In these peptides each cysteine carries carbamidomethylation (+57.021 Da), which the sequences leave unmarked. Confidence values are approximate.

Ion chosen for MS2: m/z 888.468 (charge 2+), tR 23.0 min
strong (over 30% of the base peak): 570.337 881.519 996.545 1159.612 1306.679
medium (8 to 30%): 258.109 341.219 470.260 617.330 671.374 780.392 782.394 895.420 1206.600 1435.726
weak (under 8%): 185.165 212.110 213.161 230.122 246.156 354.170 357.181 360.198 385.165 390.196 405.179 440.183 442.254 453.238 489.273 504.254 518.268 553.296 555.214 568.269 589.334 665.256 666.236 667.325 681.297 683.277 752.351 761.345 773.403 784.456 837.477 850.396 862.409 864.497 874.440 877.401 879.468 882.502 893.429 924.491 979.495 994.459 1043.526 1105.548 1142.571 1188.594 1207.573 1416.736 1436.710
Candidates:
* IVQEFYDPLTPINAR (confident, 99%)
Mods: none
Chemical formula: C82H126N20O24
Matched intensity: 83%
Bond coverage: 10 of 14
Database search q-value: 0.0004
Order not fixed by the main ion series: I1-V2, P8-L9, P11-I12, A14-R15
Identified fragments:
185.17,a2
213.16,b2
246.16,y2
258.11,internal-QE
341.22,b3
360.20,y3
405.18,internal-QEF
440.18,internal-EFY
453.24,b4-NH3
470.26,b4
570.34,y5
589.33,a5
617.33,b5
671.37,y6
780.39,b6
782.39,y13++
864.50,y8-NH3
877.40,b7-H2O
879.47,precursor-H2O++
881.52,y8
895.42,b7
996.55,y9
1105.55,b9
1142.57,y10-NH3
1159.61,y10
1188.59,b10-H2O
1206.60,b10
1306.68,y11
1416.74,b12
1435.73,y12

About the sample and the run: Cleavage enzyme: trypsin. The peptides were measured on TripleTOF 5600.